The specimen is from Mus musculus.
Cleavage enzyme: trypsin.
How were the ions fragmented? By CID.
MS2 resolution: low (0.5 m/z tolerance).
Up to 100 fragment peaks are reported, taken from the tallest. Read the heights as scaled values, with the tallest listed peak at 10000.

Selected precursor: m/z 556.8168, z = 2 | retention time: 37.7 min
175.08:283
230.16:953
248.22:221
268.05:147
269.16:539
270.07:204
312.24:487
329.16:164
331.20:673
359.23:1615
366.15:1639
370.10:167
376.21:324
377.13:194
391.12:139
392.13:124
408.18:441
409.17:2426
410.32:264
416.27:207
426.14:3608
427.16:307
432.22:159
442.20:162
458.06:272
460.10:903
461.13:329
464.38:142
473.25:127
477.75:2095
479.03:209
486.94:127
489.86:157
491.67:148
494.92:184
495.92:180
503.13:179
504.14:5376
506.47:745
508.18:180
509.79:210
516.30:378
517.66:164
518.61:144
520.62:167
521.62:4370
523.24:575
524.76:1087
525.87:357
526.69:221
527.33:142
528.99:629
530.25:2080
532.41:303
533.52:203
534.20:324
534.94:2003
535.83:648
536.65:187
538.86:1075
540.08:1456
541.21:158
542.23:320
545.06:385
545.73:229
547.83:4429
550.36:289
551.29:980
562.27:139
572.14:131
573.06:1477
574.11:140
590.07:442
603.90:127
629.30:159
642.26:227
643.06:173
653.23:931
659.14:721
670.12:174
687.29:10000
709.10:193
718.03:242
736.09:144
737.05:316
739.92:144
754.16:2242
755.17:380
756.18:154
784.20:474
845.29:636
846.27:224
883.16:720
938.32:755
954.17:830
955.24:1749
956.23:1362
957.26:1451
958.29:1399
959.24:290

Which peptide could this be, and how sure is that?
(tmt)-ETLNPPGR
Assignment confidence: high

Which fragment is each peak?
175.08: y1
426.14: y4
540.08: y5
653.23: y6
754.16: y7
359.23: b1
460.10: b2
573.06: b3
687.29: b4
784.20: b5
938.32: b7
409.17: y4-NH3
331.20: a1
545.06: a3
547.83: prec-H2O²⁺
410.32: y4-NH3 iso1
427.16: y4 iso1
461.13: b2 iso1
541.21: y5 iso1
574.11: b3 iso1
755.17: y7 iso1

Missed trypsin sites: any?
None were missed.